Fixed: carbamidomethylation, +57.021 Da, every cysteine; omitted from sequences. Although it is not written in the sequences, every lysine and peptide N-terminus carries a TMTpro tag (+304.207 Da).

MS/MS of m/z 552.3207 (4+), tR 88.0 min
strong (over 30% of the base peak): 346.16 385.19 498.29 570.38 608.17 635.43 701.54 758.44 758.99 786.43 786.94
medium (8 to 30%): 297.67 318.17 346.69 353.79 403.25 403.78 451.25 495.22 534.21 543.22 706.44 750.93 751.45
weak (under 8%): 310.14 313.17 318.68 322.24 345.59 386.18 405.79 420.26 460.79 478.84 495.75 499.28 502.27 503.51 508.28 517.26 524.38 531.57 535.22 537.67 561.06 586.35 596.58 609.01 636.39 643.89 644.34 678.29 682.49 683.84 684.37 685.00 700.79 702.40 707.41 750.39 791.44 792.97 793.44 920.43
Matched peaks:
318.17	y(5) 2+
346.16	b(3) 2+
353.79	y(6) 2+
385.19	y(3)
386.18	y(3) M+1
403.25	y(7) 2+
420.26	b(1)
460.79	y(8) 2+
495.22	b(6) 2+
498.29	y(4)
499.28	y(4) M+1
570.38	b(13) 3+
608.17	b(14) 3+ or b(8) 2+
635.43	y(5)
636.39	y(5) M+1
643.89	b(9) 2+
701.54	b(10) 2+
706.44	y(6)
707.41	y(6) M+1
750.93	b(11) 2+
758.44	y(14) 2+
786.43	b(12) 2+
920.43	y(8)
Candidate peptides:
1) DRDGQLLLADVAHLPLR 99%
Elemental formula: C91[13C]7H165N27[15N]2O28
Bonds covered: 9 of 16
Protein match: Putative methyltransferase (KY5_0541, A0A291Q1G1)
Protein's organism: Streptomyces formicae
Residues the ladder does not order: R2-D3, G4-L6, L7-A9, P15-R17

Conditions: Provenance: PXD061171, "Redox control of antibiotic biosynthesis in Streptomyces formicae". The biological material was derived from Streptomyces formicae. Sample conditions: material: whole-cell biomass; medium: SFM agar; time: 5 days growth. Cleavage enzyme: trypsin. The mass spectrometer used was Orbitrap Eclipse, with CID as the fragmentation method. Fragment m/z values are accurate only to about 0.5.